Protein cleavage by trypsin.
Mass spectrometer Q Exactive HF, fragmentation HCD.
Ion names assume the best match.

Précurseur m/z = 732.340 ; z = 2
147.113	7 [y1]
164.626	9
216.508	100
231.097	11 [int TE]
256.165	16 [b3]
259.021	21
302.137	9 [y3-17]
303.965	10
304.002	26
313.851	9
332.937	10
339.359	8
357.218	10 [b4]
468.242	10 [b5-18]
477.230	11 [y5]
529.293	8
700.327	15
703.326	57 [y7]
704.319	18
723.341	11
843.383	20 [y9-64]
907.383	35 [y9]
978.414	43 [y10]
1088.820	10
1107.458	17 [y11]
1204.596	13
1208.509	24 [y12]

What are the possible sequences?
AALTEAGM(ox)PESAGDK (confidence 99%)

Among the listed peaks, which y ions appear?
y1, y5, y7, y9, y10, y11 and y12.

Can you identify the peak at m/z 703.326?
At m/z 703.326 the ion is y7, which denotes the last 7 residues (PESAGDK), charge 1+.

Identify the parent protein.
(E3-independent) E2 ubiquitin-conjugating enzyme (UBE2O, F1N3I3), residues 1273 to 1287.

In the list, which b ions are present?
b3 and b4.